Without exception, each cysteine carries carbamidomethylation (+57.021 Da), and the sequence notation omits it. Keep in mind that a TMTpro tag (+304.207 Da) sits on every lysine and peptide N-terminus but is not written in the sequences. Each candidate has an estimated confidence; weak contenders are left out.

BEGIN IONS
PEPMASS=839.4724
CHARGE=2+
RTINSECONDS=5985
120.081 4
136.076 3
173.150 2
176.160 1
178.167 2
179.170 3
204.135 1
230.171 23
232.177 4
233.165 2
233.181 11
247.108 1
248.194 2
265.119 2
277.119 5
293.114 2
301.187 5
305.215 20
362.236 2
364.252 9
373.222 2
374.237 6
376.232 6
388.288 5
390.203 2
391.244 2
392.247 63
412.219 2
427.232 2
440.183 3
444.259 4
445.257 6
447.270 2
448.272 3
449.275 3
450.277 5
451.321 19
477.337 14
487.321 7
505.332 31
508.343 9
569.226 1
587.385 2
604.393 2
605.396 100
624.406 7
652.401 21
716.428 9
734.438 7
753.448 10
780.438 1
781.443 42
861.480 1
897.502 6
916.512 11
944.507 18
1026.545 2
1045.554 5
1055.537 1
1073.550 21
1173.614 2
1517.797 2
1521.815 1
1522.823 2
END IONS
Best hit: SIFEYEPGK (confidence 99%)
Mods: only the fixed ones | Elemental formula: C66[13C]14H122N12[15N]4O22 | Monoisotopic mass: 1676.9271 Da | Precursor mass error: +1.9 ppm | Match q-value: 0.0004 | Protein match: Sorbin and SH3 domain-containing protein 2 (Sorbs2, O35413) | Protein's organism: Rattus norvegicus | Order not shown by the fragments: none
Peak assignments: 605.40: y3, 392.25: b1, 781.44: b4, 505.33: b2, 1073.55: b6, 652.40: b3, 305.22: whole tag, 451.32: y1, 944.51: b5, 477.34: a2, 916.51: a5, 753.45: a4, 716.43: y4-18, 364.25: a1, 508.34: y2, 487.32: b2-18, 624.41: a3, 734.44: y4, 897.50: y5, 277.12: internal-FE, 1045.55: a6, 120.08: imm F, 136.08: imm Y, 440.18: internal-FEY, 390.20: internal-IFE, 1026.55: y6, 1173.61: y7, 587.39: y3-18, 293.11: internal-EY, 265.12: internal-EY-28, 1055.54: b6-18, 569.23: internal-FEYE

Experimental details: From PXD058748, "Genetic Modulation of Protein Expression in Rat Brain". The sample under study is from Rattus norvegicus. Sample details: material: whole brain. Cleaved with trypsin. Setup: Orbitrap Fusion, HCD.